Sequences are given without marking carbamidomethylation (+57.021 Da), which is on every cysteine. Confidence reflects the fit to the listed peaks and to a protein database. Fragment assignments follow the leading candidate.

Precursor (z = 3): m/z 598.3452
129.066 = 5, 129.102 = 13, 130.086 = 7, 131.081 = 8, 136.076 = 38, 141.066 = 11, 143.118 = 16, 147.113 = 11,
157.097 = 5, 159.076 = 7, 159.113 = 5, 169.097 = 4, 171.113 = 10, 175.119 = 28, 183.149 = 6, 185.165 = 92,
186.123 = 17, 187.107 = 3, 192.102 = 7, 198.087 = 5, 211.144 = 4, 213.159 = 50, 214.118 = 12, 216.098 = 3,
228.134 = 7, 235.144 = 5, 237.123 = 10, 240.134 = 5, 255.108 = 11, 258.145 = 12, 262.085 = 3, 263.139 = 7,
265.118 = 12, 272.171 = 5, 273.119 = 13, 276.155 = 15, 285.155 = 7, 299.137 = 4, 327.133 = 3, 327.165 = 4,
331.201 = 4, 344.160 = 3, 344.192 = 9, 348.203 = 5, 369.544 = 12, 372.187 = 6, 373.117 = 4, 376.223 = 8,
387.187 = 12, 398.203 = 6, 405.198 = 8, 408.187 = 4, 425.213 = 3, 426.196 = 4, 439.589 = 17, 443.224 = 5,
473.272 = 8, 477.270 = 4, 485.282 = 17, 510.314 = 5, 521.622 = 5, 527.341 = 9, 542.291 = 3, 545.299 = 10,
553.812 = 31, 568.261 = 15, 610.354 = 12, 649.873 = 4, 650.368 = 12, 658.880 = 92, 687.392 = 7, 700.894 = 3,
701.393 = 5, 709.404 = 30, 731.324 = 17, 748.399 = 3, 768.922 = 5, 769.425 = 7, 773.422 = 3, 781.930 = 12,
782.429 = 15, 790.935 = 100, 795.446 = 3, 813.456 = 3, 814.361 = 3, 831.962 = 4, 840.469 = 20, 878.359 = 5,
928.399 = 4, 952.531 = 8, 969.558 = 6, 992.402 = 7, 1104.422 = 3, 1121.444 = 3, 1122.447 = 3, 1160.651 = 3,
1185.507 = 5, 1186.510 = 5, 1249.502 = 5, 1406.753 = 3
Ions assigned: 790.935 [y14++], 658.880 [y12++], 185.165 [a2], 213.159 [b2], 136.076 [Y immonium], 553.812 [y10++], 709.404 [y13++], 175.119 [y1], 840.469 [y15++], 485.282 [y9++], 782.429 [y14-NH3++], 265.118 [internal-YT], 610.354 [y11++], 650.368 [y12-NH3++], 781.930 [y14-H2O++], 237.123 [internal-YT-CO], 545.299 [y10-NH3++], 527.341 [y4], 473.272 [y13+++], 952.531 [y9-NH3], 376.223 [b3], 285.155 [internal-GNI], 228.134 [internal-NI], 263.139 [internal-VY], 183.149 [internal-PL-CO], 969.558 [y9], 235.144 [internal-VY-CO], 348.203 [internal-PLH], 198.087 [internal-GTG-H2O], 510.314 [y4-NH3], 701.393 [y13-NH3++ isotope], 477.270 [b4], 211.144 [internal-PL], 831.962 [y15-NH3++], 649.873 [y12-H2O++], 700.894 [y13-NH3++], 216.098 [internal-GTG]
Candidates, best first:
1. IVYTPLHGTGNIPVRR (0.50)
2. IVYTPLHGTGNLPVRR (0.50)
Precursor neutral mass: 1792.014 Da
Probably co-isolated: GTNVAVGAENM[+15.9949]YYEEK (3+), giving 147.113 [y1], 159.076 [b2], 273.119 [b3], 276.155 [y2], 372.187 [b4], 405.198 [y3], 443.224 [b5], 542.291 [b6], 568.261 [y4], 731.324 [y5], 878.359 [y6], 992.402 [y7], 1121.444 [y8], 1249.502 [y10]

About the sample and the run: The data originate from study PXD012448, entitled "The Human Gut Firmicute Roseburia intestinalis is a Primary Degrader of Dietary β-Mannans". The material is from Roseburia intestinalis L1-82. Recorded for this sample: strain: L1-82; genome: PRJNA30005; medium: YCFA with 0.5% glucose; time: mid-exponential phase. The peptides result from digestion with trypsin. MS2 spectra: HCD, acquired on Q Exactive.